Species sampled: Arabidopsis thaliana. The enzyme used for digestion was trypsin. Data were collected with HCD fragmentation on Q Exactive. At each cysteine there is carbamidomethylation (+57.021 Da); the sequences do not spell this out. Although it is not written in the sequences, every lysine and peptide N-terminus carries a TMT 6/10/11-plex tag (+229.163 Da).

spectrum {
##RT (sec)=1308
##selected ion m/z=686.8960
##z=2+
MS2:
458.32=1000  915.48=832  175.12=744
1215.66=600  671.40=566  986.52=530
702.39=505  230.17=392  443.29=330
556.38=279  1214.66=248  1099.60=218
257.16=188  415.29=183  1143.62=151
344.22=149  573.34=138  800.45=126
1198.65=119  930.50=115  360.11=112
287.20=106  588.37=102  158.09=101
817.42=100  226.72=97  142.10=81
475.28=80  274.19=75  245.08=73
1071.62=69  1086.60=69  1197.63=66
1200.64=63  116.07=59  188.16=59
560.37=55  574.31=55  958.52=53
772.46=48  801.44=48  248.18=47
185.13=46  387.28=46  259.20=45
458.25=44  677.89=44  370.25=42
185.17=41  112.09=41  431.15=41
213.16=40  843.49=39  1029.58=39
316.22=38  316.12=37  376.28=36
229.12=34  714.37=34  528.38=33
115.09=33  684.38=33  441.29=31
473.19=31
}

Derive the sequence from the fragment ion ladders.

For the precursor at m/z 686.8960 in charge state 2+, the neutral mass is 1371.777 Da.

y series, C-terminal residue first, counted from water plus a proton (19.018):
y1 175.12: +156.10 = R
y2 274.19: +99.07 = V
y3 387.28: +113.09 = L/I
y4 458.32: +71.04 = A
y5 573.34: +115.02 = D
y6 702.39: +129.05 = E
y7 817.42: +115.03 = D
y8 930.50: +113.08 = L/I
y9 1029.58: +99.08 = V
y10 1086.60: +57.02 = G
MH+ minus the last y ion: 286.18 = G with the terminal +229.16

b series from the N-terminal end, starting value H+ (1.007):
b1 287.20: +286.19 = G with the terminal +229.16
b2 344.22: +57.02 = G
b3 443.29: +99.07 = V
b4 556.38: +113.09 = L/I
b5 671.40: +115.02 = D
b6 800.45: +129.05 = E
b7 915.48: +115.03 = D
b8 986.52: +71.04 = A
b9 1099.60: +113.08 = L/I
Last b -> MH+ - H2O (whole peptide): 255.17 = a gap consistent with R + V

The peptide that matches is GGVIDEDALVR, with a calculated mass of 1371.756 Da. The steps do not tell L from I, so the letters chosen there are not shown by the ladders.

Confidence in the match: high
What each peak is: 112.09 [imm R-NH3], 158.09 [y1-NH3], 175.12 [y1], 185.13 [int(AL)], 185.17 [int(VI-CO)], 213.16 [int(VI)], 229.12 [int(ID)], 230.17 [intact tag], 245.08 [int(DE)], 257.16 [y2-NH3], 259.20 [a1], 274.19 [y2], 287.20 [b1], 316.12 [int(EDA)], 316.22 [a2], 344.22 [b2], 360.11 [int(DED)], 370.25 [y3-NH3], 387.28 [y3], 415.29 [a3], 431.15 [int(DEDA)], 441.29 [y4-NH3], 443.29 [b3], 458.32 [y4], 473.19 [int(IDED)], 528.38 [a4], 556.38 [b4], 573.34 [y5], 671.40 [b5], 677.89 [prec-H2O++], 684.38 [y6-H2O], 702.39 [y6], 772.46 [a6], 800.45 [b6], 801.44 [b6 13C], 817.42 [y7], 915.48 [b7], 930.50 [y8], 958.52 [a8], 986.52 [b8], 1029.58 [y9], 1086.60 [y10], 1099.60 [b9]